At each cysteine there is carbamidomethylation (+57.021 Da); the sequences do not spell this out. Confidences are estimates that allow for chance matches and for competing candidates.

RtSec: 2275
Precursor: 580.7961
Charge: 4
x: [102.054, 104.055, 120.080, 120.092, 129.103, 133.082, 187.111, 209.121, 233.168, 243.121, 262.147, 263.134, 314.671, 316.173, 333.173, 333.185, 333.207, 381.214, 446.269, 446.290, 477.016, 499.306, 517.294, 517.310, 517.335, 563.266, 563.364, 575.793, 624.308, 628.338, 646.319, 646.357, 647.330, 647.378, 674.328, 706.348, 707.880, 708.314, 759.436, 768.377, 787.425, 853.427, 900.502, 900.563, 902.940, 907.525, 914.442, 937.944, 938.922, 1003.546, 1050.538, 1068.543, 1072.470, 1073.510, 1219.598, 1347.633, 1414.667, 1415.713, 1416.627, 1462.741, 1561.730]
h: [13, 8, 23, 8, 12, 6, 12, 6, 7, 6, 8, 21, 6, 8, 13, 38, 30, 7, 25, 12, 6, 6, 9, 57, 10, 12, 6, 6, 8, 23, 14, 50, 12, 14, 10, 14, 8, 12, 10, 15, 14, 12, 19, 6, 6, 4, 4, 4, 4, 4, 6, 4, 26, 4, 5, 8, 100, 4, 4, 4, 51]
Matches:
1. DVKPEHFLTTMDFLEAIASR (prob. 0.99)
Mods: none
Chemical formula: C104H162N26O32S
Precursor error: -0.7 ppm
Measured neutral mass: 2319.155 Da
Order taken from the database: D1-H6, L8-D12
Fragment assignments: 102.054 is imm. E; 104.055 is imm. M; 120.080 is imm. F; 187.111 is a2; 262.147 is y2; 314.671 is y6-H2O++; 333.185 is y3; 446.269 is y4; 499.306 is y5-H2O; 517.310 is y5; 575.793 is b10-H2O++; 624.308 is int PEHFL; 628.338 is y6-H2O; 646.357 is y6; 706.348 is b6; 759.436 is y7; 853.427 is b7; 937.944 is b16++; 1003.546 is y9-H2O; 1050.538 is b9-NH3; 1073.510 is b19++; 1414.667 is b12; 1561.730 is b13

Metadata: Material from Opisthorchis viverrini was analysed. The protein sample was treated with trypsin for digestion. Instrument for these spectra: TripleTOF 6600.